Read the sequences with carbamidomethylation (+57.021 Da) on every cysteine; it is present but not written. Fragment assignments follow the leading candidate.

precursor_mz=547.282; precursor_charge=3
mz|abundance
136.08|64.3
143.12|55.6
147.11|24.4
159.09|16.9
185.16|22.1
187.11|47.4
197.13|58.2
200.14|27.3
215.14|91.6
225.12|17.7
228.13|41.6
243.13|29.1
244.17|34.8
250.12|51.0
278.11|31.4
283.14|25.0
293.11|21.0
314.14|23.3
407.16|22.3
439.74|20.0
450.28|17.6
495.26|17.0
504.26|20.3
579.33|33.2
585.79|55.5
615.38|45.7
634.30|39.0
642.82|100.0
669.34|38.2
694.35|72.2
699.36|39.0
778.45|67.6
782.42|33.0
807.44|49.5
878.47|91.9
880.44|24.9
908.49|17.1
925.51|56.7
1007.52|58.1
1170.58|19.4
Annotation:
147.11	y1
450.28	y3
579.33	y4
694.35	y5
807.44	y6
878.47	y7
439.74	y7++
1007.52	y8
504.26	y8++
1170.58	y9
585.79	y9++
642.82	y10++
699.36	y11++
243.13	b2
495.26	y8-H2O++
634.30	y10-NH3++
225.12	b2-H2O
215.14	a2
200.14	int(IN-CO)
228.13	int(IN)
250.12	int(NY-CO)
278.11	int(NY)
293.11	int(YE)
407.16	int(NYE)
136.08	imm(Y)
Candidate: ELINYEALDEFRK (confidence 0.99)
Bond coverage: 10 of 12 | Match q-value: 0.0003 | Precursor neutral mass: 1638.824 Da | Order not shown by the fragments: E1-L2, F11-R12

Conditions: Fecal and culture pellets lysed in SDS/DTT with sonication, TCA/acetone precipitation, urea resolubilisation, iodoacetamide alkylation, FASP trypsin digestion, desalting; spike-in mixes analysed by nanoLC-MS/MS (XSelect CSH C18) on Orbitrap Fusion in DDA mode. Recorded for this sample: organism: mouse gut microbiome with Escherichia coli spike-in; material: feces peptides spiked with E. coli peptides; treatment: 13C-labeled E. coli peptide spike-in; dose: 2 atom% 13C. Protein digestion was performed with trypsin. How were the spectra acquired? On Orbitrap Fusion, using HCD.